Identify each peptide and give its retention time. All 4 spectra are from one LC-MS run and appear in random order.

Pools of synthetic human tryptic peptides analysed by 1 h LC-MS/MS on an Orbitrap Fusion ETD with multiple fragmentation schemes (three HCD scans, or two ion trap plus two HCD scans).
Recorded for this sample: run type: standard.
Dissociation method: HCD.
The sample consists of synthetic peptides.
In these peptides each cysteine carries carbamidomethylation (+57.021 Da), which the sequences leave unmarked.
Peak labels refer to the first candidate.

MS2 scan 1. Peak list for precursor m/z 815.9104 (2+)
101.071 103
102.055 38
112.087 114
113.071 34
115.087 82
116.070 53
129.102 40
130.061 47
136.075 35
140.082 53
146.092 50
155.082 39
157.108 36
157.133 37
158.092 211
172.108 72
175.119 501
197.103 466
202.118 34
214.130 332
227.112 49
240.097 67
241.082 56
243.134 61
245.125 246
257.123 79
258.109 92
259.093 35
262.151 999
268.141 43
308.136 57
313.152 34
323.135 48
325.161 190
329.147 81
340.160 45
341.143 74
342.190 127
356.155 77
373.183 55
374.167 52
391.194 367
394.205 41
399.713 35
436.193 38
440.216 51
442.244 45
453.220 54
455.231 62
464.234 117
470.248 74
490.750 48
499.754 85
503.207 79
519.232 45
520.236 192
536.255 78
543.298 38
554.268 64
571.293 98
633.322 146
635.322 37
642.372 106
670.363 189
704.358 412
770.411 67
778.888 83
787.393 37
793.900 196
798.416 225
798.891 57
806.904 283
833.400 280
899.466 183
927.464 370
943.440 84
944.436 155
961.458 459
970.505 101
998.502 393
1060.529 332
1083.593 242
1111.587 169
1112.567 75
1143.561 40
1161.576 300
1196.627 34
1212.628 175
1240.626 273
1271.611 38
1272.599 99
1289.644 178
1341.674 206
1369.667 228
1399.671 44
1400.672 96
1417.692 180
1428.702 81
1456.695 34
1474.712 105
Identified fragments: 101.071 = immonium Q, 102.055 = immonium E, 112.087 = immonium R-NH3, 157.108 = y(1)-H2O, 158.092 = y(1)-NH3, 175.119 = y(1), 197.103 = b(2)-NH3, 214.130 = b(2), 240.097 = int QE-H2O, 241.082 = int EE-H2O, 243.134 = int IE, 245.125 = y(2)-NH3, 257.123 = int QQ, 258.109 = int QE, 259.093 = int EE, 262.151 = y(2), 325.161 = b(3)-NH3, 329.147 = int QEA, 342.190 = b(3), 373.183 = y(3)-H2O, 374.167 = y(3)-NH3, 391.194 = y(3), 399.713 = b(7)++, 453.220 = b(4)-NH3, 455.231 = b(8)-H2O++, 464.234 = b(8)++, 470.248 = b(4), 490.750 = b(9)-H2O++, 499.754 = b(9)++, 503.207 = y(4)-NH3, 520.236 = y(4), 543.298 = a(5), 554.268 = b(5)-NH3, 571.293 = b(5), 633.322 = y(5), 642.372 = a(6), 670.363 = b(6), 704.358 = y(6), 778.888 = y(13)-NH3++, 787.393 = y(13)++, 798.416 = b(7), 806.904 = prec-H2O++, 833.400 = y(7), 899.466 = a(8), 927.464 = b(8), 943.440 = y(8)-H2O, 944.436 = y(8)-NH3, 961.458 = y(8), 970.505 = a(9), 998.502 = b(9), 1060.529 = y(9), 1083.593 = a(10), 1111.587 = b(10), 1143.561 = y(10)-H2O, 1161.576 = y(10), 1212.628 = a(11), 1240.626 = b(11), 1272.599 = y(11)-NH3, 1289.644 = y(11), 1341.674 = a(12), 1369.667 = b(12), 1399.671 = y(12)-H2O, 1400.672 = y(12)-NH3, 1417.692 = y(12), 1428.702 = a(13), 1456.695 = b(13)
Sequence: GRQQTVQEAIEESR - 99%
Recorded at 24.3 min

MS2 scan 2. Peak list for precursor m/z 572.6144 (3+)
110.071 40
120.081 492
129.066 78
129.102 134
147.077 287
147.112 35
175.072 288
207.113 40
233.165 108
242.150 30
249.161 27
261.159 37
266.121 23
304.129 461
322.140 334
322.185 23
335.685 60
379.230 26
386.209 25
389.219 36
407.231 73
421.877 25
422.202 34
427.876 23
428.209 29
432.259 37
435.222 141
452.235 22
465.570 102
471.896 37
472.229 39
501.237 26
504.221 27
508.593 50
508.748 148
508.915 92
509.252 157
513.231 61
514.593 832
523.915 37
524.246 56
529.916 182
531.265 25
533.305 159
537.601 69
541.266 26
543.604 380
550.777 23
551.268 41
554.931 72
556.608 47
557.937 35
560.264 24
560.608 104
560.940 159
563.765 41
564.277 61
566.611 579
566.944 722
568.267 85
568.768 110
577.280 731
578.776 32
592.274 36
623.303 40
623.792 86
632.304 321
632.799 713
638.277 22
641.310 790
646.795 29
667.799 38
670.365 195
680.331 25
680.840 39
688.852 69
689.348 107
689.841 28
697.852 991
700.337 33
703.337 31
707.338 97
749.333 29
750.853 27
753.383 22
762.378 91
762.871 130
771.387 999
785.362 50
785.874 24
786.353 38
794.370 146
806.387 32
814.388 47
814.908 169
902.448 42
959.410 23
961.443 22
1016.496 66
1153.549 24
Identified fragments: 110.071 = immonium H, 120.081 = immonium F, 129.102 = y(1)-H2O, 147.077 = a(2), 147.112 = y(1), 175.072 = b(2), 233.165 = int FI-CO, 242.150 = int IQ, 261.159 = int FI, 304.129 = b(3)-H2O, 322.140 = b(3), 335.685 = y(5)++, 386.209 = y(6)++, 389.219 = int FIQ, 407.231 = a(4), 432.259 = y(3), 435.222 = b(4), 465.570 = y(11)+++, 508.748 = y(8)++, 509.252 = y(8)++ 13C, 514.593 = y(12)+++, 533.305 = y(4), 543.604 = y(13)+++, 566.611 = prec-H2O+++, 566.944 = prec-NH3+++, 568.267 = y(9)-H2O++, 568.768 = y(9)-NH3++, 577.280 = y(9)++, 592.274 = b(10)++, 632.304 = y(10)-H2O++, 632.799 = y(10)-NH3++, 641.310 = y(10)++, 670.365 = y(5), 688.852 = y(11)-H2O++, 689.348 = y(11)-NH3++, 697.852 = y(11)++, 700.337 = b(6), 762.378 = y(12)-H2O++, 762.871 = y(12)-NH3++, 771.387 = y(12)++, 785.362 = b(13)++, 806.387 = y(13)-NH3++, 814.388 = b(7), 814.908 = y(13)++, 902.448 = y(7), 1016.496 = y(8), 1153.549 = y(9)
Sequence: SSFIQHNMTHTREK - 99%
Recorded at 14.9 min

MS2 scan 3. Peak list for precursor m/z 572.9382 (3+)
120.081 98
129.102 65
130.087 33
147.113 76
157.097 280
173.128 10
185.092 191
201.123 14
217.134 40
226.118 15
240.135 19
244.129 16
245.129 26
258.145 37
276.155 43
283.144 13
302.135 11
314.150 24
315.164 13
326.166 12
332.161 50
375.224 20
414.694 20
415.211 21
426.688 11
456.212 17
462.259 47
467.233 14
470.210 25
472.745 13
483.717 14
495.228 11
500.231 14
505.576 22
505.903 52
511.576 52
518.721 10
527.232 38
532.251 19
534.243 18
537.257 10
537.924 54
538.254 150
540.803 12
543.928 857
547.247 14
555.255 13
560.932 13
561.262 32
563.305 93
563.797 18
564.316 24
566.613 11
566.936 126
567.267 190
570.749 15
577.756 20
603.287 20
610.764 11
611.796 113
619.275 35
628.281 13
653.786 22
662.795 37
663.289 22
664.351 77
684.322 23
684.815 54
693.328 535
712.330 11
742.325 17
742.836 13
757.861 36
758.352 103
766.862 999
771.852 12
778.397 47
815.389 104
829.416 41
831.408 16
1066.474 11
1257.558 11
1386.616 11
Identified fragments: 120.081 = immonium F, 129.102 = y(1)-H2O, 130.087 = y(1)-NH3, 147.113 = y(1), 157.097 = a(2), 185.092 = b(2), 217.134 = int PF-CO, 245.129 = int PF, 258.145 = y(2)-H2O, 276.155 = y(2), 314.150 = b(3)-H2O, 326.166 = b(5)++, 332.161 = b(3), 375.224 = y(3), 462.259 = y(4), 470.210 = b(7)++, 495.228 = b(4), 511.576 = y(12)+++, 518.721 = b(8)-NH3++, 527.232 = b(8)++, 543.928 = y(13)+++, 563.305 = y(5), 566.936 = prec-H2O+++, 567.267 = prec-NH3+++, 577.756 = b(9)++, 603.287 = y(10)-NH3++, 611.796 = y(10)++, 619.275 = b(10)-H2O++, 628.281 = b(10)++, 662.795 = b(11)-H2O++, 663.289 = b(11)-NH3++, 664.351 = y(6), 684.322 = y(11)-H2O++, 684.815 = y(11)-NH3++, 693.328 = y(11)++, 712.330 = b(12)-H2O++, 757.861 = y(12)-H2O++, 758.352 = y(12)-NH3++, 766.862 = y(12)++, 778.397 = y(7), 815.389 = y(13)++
Sequence: SPFYRCQNTTSVEK - 99%
Recorded at 20.6 min

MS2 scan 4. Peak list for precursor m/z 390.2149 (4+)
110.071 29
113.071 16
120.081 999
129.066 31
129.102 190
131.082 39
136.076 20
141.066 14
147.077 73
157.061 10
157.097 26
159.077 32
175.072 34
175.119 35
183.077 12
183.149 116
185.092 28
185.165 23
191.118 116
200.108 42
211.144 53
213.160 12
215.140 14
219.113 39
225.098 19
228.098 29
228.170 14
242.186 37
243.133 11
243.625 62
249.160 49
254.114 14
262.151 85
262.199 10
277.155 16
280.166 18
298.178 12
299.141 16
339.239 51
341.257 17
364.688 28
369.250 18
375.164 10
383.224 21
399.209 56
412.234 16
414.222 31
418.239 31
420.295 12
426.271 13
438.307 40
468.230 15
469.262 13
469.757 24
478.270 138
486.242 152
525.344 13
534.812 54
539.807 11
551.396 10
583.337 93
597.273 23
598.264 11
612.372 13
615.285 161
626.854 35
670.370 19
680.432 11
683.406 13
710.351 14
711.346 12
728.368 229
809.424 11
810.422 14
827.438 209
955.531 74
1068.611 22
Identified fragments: 110.071 = immonium H, 120.081 = immonium F, 131.082 = int AS-CO, 141.066 = int AS-H2O, 147.077 = int SS-CO, 157.061 = int SS-H2O, 157.097 = int SP-CO, 159.077 = int AS, 175.072 = int SS, 175.119 = y(1), 183.149 = int PL-CO, 185.092 = int SP, 185.165 = int VL-CO, 191.118 = a(2), 200.108 = y(3)++, 211.144 = int PL, 213.160 = int VL, 215.140 = int LE-CO, 219.113 = b(2), 225.098 = int SH, 228.170 = int KV, 242.186 = int LK, 243.133 = int LE, 243.625 = y(4)++, 262.151 = y(2), 280.166 = int SPL-H2O, 298.178 = int SPL, 299.141 = y(5)-H2O++, 339.239 = int PLK, 341.257 = int LKV, 364.688 = y(6)++, 375.164 = b(4)-H2O, 399.209 = y(3), 414.222 = y(7)++, 418.239 = y(11)+++, 426.271 = int SPLK, 438.307 = int PLKV, 468.230 = y(4)-H2O, 469.262 = y(8)-H2O++, 469.757 = y(8)-NH3++, 478.270 = y(8)++, 486.242 = y(4), 534.812 = y(9)++, 551.396 = int PLKVL, 583.337 = y(10)++, 597.273 = y(5)-H2O, 598.264 = y(5)-NH3, 615.285 = y(5), 626.854 = y(11)++, 670.370 = y(12)++, 680.432 = int PLKVLE, 710.351 = y(6)-H2O, 711.346 = y(6)-NH3, 728.368 = y(6), 809.424 = y(7)-H2O, 827.438 = y(7), 955.531 = y(8), 1068.611 = y(9)
Sequence: FASSPLKVLESHSR - 99%
Recorded at 32.6 min